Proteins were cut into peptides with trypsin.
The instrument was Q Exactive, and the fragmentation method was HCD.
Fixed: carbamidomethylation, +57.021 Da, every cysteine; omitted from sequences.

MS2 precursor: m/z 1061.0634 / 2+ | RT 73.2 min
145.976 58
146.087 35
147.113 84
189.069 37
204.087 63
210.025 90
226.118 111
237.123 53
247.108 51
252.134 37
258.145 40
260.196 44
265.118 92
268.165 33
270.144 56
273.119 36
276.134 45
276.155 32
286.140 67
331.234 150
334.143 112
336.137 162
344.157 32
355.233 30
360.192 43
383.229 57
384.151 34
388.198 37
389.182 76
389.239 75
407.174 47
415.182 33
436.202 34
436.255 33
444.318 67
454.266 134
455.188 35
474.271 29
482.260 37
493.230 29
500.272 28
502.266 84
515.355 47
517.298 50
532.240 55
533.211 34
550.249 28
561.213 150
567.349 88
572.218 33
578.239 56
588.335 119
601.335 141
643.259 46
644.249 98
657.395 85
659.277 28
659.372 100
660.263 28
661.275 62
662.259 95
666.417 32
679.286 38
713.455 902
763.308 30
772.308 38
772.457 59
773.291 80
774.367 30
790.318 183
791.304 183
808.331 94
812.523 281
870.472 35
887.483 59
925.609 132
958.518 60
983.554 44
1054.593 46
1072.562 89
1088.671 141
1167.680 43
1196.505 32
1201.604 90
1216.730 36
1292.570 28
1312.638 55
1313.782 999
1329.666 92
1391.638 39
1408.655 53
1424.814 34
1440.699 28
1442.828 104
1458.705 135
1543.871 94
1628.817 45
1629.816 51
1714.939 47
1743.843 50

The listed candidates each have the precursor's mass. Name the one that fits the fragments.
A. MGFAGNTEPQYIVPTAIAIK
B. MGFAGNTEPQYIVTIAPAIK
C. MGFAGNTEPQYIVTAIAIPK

Best fit: A
For the b and y ions, the match counts are 23 for A, 21 for B and 19 for C.

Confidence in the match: 0.90
Assigned peaks:
- 1313.782: y12
- 713.455: y7
- 812.523: y8
- 790.318: b8-H2O
- 791.304: b8-NH3
- 336.137: b3
- 331.234: y3
- 561.213: b6-NH3
- 601.335: internal PQYIV
- 1088.671: y10
- 454.266: internal PTAIA
- 925.609: y9
- 226.118: internal PQ
- 1442.828: y13
- 662.259: b7-NH3
- 808.331: b8
- 1543.871: y14
- 567.349: internal PTAIAI
- 657.395: y12^2
- 502.266: internal PQYI
- 147.113: y1
- 389.182: internal PQY
- 444.318: y4
- 661.275: b7-H2O
- 958.518: y18-NH3^2
- 383.229: internal PTAI
- 270.144: internal PTA
- 578.239: b6
- 1408.655: b13
- 515.355: y5
- 1714.939: y16
- 407.174: b4
- 276.134: internal GFA
- 260.196: y2
- 1391.638: b13-NH3
- 679.286: b7
- 189.069: b2
- 252.134: internal PTA-H2O
- 273.119: internal GNT
- 1216.730: y11
- 1424.814: y13-H2O
- 1196.505: b11
- 344.157: internal AGNT
- 1292.570: b12-NH3